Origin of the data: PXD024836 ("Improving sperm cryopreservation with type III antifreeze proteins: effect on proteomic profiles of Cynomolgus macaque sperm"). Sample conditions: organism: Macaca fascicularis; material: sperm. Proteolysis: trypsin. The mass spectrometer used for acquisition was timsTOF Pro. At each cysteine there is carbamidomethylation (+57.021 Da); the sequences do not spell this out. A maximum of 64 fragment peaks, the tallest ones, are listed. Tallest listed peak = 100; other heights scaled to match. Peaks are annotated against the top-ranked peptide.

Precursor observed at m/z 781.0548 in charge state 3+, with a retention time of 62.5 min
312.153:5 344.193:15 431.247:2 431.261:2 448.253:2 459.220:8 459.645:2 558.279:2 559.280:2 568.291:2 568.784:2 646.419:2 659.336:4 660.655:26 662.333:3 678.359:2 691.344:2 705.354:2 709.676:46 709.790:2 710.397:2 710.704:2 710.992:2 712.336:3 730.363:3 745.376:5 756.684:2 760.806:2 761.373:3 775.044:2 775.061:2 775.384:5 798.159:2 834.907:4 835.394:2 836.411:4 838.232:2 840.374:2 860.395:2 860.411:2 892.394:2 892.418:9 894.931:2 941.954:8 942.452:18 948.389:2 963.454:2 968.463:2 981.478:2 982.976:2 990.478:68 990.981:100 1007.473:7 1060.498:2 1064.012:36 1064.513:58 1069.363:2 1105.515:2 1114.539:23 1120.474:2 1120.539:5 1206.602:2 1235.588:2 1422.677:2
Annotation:
431.26 y4
745.38 y7
860.41 y8
1007.47 y9
568.29 y10++
1422.68 y13
761.37 y14++
834.91 y15++
892.42 y16++
941.95 y17++
990.48 y18++
660.66 y18+++
1064.01 y19++
709.68 y19+++
1114.54 y20++
1206.60 b11
559.28 y10-H2O++
981.48 y18-H2O++
344.19 b3-H2O
659.34 b12-NH3++
1060.50 b19-H2O++
775.06 p-H2O+++
775.38 p-NH3+++
312.15 internal PVD
459.22 internal FPVD
942.45 y17++ isotope
990.98 y18++ isotope
1064.51 y19++ isotope
Proposed sequence: ITFPVDFVTADKFDENAQVGK [99%]
Modifications: none | Formula: C107H161N25O34 | Error: -9.1 ppm | Bonds covered: 13 of 20